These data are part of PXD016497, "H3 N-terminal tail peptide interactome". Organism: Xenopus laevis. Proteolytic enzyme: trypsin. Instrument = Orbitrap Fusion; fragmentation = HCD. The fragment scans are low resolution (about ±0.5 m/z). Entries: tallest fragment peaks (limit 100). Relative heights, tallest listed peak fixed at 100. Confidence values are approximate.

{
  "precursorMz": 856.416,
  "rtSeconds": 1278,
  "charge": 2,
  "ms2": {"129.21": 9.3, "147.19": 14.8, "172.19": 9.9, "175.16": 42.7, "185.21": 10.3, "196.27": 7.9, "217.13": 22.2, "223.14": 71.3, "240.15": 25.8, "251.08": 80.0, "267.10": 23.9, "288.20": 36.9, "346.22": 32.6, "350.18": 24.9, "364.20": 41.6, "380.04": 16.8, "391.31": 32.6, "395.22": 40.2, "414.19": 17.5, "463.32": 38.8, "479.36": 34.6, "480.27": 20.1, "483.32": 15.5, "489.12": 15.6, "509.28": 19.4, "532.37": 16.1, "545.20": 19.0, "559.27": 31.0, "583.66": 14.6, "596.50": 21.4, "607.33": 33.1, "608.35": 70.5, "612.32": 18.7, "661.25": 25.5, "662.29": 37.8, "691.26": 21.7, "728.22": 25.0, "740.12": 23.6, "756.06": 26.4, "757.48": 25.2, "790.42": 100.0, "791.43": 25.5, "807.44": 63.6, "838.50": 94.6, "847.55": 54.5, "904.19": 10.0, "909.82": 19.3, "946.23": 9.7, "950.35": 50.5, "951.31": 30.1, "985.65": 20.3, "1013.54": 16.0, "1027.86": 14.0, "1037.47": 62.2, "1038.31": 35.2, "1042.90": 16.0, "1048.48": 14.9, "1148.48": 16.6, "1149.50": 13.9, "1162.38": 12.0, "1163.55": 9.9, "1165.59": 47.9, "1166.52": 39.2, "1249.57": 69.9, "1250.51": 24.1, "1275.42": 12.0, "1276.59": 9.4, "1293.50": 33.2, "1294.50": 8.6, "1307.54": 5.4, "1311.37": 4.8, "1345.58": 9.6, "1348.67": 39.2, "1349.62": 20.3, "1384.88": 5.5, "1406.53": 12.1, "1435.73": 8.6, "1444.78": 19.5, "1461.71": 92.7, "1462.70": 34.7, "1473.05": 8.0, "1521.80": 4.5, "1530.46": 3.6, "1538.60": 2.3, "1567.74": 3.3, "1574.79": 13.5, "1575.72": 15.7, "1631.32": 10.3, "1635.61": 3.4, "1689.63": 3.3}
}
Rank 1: HLLVSNSGGDGEEIER
Confidence: confident, 99%
Chemical formula: C70H114N22O28 | Intensity explained: 40% | Bond coverage: 8 of 15 | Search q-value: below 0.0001 | Species: Xenopus laevis | Stretches of unproven order: S7-G11, E12-E15
Peak annotations:
175.16,y1
223.14,a2
251.08,b2
346.22,b3-H2O
364.20,b3
463.32,b4
532.37,b5-H2O
790.42,b8-H2O
847.55,prec-H2O 2+
1037.47,b11
1038.31,b11 isotope
1048.48,y10
1148.48,b12-H2O
1162.38,y11
1163.55,y11 isotope
1249.57,y12
1250.51,y12 isotope
1348.67,y13
1349.62,y13 isotope
1461.71,y14
1462.70,y14 isotope
1574.79,y15
1575.72,y15 isotope